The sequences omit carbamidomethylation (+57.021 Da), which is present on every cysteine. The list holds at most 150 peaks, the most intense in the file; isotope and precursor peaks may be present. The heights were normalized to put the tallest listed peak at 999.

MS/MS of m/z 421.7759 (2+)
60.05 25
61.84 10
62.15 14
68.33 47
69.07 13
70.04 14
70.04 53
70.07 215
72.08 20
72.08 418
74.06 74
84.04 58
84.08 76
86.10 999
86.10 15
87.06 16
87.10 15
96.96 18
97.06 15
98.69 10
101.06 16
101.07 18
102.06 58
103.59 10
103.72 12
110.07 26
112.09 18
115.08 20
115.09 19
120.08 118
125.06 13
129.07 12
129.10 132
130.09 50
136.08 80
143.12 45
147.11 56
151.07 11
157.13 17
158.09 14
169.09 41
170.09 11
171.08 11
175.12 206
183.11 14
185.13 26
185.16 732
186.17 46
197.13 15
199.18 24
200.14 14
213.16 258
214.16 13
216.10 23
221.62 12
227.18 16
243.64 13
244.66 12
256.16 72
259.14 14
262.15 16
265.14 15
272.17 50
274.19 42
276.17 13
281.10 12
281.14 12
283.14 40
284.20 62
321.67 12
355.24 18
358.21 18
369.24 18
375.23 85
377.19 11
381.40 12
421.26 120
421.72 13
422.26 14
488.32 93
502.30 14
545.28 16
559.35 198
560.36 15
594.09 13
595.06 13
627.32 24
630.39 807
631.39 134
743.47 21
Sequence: VIAAIISR, 0.99
Modifications: none | Chemical formula: C38H71N11O10 | Mass error: -1.5 ppm | Intensity explained: 69% | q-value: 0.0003 | Species: Homo sapiens | Precursor neutral mass: 841.537 Da | Cleavage: one end was not made by the enzyme | Order not fixed by the main ion series: none
Assignments: 60.05 is S immonium; 72.08 is V immonium; 86.10 is L/I immonium; 87.10 is L/I immonium M+1; 112.09 is R-NH3 immonium; 157.13 is int IA-CO; 158.09 is y1-NH3; 175.12 is y1; 185.13 is int IA; 185.16 is a2; 186.17 is a2 M+1; 199.18 is int II-CO; 213.16 is b2; 214.16 is b2 M+1; 227.18 is int II; 244.66 is y4++; 256.16 is int IAA; 262.15 is y2; 284.20 is b3; 355.24 is b4; 358.21 is y3-NH3; 375.23 is y3; 488.32 is y4; 559.35 is y5; 560.36 is y5 M+1; 630.39 is y6; 631.39 is y6 M+1; 743.47 is y7

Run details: The sample derives from Homo sapiens. Digested with trypsin. These are HCD spectra acquired on Q Exactive.